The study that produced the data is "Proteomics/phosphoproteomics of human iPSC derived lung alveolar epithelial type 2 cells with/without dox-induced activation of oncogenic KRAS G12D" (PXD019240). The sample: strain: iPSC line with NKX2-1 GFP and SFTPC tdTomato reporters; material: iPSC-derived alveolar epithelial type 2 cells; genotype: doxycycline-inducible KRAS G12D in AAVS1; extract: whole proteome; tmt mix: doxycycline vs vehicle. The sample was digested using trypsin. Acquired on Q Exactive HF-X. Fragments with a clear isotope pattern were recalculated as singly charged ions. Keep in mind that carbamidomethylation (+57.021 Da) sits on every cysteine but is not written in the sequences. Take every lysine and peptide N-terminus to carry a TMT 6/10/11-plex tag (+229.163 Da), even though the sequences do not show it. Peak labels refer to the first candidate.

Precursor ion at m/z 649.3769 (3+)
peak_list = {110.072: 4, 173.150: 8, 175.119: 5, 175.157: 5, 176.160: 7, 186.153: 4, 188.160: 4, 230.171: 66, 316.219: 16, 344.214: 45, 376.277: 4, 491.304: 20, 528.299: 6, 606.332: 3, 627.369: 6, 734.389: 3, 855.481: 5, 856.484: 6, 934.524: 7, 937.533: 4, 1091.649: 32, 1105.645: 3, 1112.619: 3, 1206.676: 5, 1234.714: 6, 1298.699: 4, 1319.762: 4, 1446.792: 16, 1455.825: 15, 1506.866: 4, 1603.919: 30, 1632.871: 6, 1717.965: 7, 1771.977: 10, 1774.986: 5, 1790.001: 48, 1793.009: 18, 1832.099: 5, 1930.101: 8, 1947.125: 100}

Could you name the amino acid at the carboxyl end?
Aspartate, i.e. D.

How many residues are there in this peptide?
Peptide length = 11 residues.

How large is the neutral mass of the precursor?
Taking the proton mass 1.00728 off the m/z and then multiplying by 3 gives 1945.109 Da.

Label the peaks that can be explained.
491.304 = y2 +KD | 606.332 = y3 +D | 734.389 = y4 +Q | 1091.649 = y5 +K | 1206.676 = y6 +D | 1319.762 = y7 +I | 344.214 = b1 +N | 528.299 = b3 +PS | 627.369 = b4 +V | 855.481 = b6 +ID | 1455.825 = b9 +KQD | 316.219 = a1 | 230.171 = tag ion

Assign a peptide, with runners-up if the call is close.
{"NPSVIDKQDKD": "99%"}

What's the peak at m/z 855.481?
m/z 855.481, ion b6, the first 6 residues (NPSVID), charge 1+.

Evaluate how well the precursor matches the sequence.
Compared with the calculated m/z (649.3769), the error amounts to 0.0 ppm.

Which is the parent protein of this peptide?
Complex I assembly factor TIMMDC1, mitochondrial (TIMMDC1, Q9NPL8), residues 275 to 285.

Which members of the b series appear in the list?
b1, b3, b4, b6 and b9.